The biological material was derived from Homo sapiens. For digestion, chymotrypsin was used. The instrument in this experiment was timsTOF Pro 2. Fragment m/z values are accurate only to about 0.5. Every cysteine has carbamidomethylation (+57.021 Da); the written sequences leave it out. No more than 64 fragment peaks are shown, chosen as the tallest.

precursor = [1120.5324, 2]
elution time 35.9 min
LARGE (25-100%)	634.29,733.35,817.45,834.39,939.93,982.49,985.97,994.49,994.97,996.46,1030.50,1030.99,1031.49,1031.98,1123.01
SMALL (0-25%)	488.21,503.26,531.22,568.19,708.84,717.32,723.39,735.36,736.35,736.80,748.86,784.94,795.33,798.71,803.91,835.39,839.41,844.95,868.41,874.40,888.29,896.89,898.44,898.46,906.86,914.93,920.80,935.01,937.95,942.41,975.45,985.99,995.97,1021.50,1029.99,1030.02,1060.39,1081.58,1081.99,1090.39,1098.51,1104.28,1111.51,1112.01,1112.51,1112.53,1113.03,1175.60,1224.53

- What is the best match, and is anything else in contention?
  NMSLGMVTPVNDLRGSDSIAY
Conf.: very high, 99%
Other candidates: none close

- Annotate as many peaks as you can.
  503.26 is b5, 568.19 is y5, 634.29 is b6, 733.35 is b7, 803.91 is y15²⁺, 817.45 is b8-NH3, 834.39 is b8, 835.39 is b8 isotope, 868.41 is y8, 994.49 is b19²⁺, 1030.50 is b10, 1111.51 is p-H2O²⁺

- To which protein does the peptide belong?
  Alpha-adducin (ADD1, P35611), residues 118 to 138.

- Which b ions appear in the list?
  b5, b6, b7, b8, b10 and b19.